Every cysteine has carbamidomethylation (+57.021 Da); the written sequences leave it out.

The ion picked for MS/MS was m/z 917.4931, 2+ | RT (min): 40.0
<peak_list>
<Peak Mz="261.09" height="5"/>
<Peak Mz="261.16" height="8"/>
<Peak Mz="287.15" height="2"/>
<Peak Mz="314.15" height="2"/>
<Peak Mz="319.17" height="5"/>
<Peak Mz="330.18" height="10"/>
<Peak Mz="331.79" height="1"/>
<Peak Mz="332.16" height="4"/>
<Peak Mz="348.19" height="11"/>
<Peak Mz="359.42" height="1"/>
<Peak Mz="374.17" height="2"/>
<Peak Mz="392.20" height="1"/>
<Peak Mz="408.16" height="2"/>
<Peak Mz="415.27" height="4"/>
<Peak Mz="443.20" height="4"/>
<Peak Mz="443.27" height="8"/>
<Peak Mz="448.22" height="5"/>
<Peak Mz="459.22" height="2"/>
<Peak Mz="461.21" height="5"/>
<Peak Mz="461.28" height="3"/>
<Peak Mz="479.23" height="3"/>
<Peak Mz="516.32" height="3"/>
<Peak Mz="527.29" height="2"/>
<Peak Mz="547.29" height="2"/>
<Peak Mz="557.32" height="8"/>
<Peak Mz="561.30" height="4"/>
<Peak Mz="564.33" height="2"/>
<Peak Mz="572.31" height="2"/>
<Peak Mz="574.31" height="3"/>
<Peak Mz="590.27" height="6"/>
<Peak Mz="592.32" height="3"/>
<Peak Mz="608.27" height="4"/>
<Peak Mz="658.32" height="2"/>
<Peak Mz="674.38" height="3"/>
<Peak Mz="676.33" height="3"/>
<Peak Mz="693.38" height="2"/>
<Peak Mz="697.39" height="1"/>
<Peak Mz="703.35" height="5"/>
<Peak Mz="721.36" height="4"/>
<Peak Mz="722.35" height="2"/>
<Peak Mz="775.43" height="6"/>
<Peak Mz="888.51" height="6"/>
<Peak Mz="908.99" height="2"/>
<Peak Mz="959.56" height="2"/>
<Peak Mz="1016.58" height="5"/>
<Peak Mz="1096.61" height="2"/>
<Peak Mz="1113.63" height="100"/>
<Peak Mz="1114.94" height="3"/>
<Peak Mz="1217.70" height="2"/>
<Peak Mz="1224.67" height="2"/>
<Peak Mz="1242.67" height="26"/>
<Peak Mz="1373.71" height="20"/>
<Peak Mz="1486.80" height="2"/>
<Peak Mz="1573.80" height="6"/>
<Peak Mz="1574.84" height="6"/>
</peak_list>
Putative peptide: FLSLMEPGALTLIESGR (0.99)
Formula: C82H136N20O25S | Share of listed intensity explained: 79% | Bond coverage: 13 of 16 | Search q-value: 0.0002 | Taxon: Myxococcus xanthus | Residues the ladder does not order: F1-L2, S15-R17
Explained peaks: internal ME at 261.09, b2 at 261.16, internal SLM-H2O at 314.15, y3 at 319.17, b3-H2O at 330.18, internal SLM at 332.16, b3 at 348.19, b4-H2O at 443.27, y4 at 448.22, b4 at 461.28, y11 2+ at 557.32, y5 at 561.30, b5-H2O at 574.31, b5 at 592.32, y6 at 674.38, b6-H2O at 703.35, b6 at 721.36, y7 at 775.43, y8 at 888.51, prec-NH3 2+ at 908.99, y9 at 959.56, y10 at 1016.58, y11-NH3 at 1096.61, y11 at 1113.63, y12-H2O at 1224.67, y12 at 1242.67, y13 at 1373.71, y14 at 1486.80, y15 at 1573.80

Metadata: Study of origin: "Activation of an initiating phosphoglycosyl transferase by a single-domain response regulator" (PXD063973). Organism of origin: Myxococcus xanthus DK 1622. The sample: strain: DK1622 background; material: cells. The peptides come from proteins digested with trypsin. Spectra were acquired by HCD fragmentation; the instrument was Orbitrap Exploris 480.